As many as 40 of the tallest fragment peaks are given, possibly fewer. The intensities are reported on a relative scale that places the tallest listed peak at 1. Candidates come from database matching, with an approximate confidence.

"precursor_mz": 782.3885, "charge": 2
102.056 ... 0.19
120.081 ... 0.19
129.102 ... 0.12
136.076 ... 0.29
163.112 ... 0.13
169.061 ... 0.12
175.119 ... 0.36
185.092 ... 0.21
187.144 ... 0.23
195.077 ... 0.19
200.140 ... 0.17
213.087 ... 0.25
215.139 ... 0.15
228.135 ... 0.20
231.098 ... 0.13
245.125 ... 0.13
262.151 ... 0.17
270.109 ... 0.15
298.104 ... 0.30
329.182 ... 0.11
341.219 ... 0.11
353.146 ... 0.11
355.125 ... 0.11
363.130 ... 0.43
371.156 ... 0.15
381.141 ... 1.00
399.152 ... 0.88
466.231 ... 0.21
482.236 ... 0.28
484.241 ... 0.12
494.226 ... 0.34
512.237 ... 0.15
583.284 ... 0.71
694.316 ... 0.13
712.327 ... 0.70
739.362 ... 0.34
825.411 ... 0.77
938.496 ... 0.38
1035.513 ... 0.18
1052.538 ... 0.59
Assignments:
y(1)	175.119
y(2)	262.151
y(4)	482.236
y(5)	583.284
y(6)	712.327
y(7)	825.411
y(8)	938.496
y(9)	1052.538
b(2)	169.061
b(3)	298.104
b(4)	399.152
b(5)	512.237
b(7)	739.362
y(2)-NH3	245.125
y(6)-H2O	694.316
y(9)-NH3	1035.513
b(4)-H2O	381.141
b(5)-H2O	494.226
a(3)	270.109
a(4)	371.156
a(5)	484.241
int(TL-CO)	187.144
int(LN-CO)	200.140
int(ET-H2O)	213.087
int(TL)	215.139
int(LN)	228.135
int(ET)	231.098
int(TLN)	329.182
int(LNL)	341.219
immonium E	102.056
immonium Y	136.076
Interpretation: (-17.03)-QGETLNLLETGYSR
ID confidence: near certain, 99%
Other candidates: n/a
Backbone bonds with an ion: 11 of 13
Source protein: Extracellular matrix protein 1 (ECM1, F6QYS3)
Position in protein: 228-241
Taxon: Equus caballus
Observed mass: 1562.762 Da
Order not shown by the fragments: Q1-G2, G11-Y12

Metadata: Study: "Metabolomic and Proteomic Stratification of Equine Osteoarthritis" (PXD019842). The origin of the sample is Equus caballus. The sample: material: synovial fluid; extract: native (no depletion). The protease used was trypsin. Acquired on Q Exactive.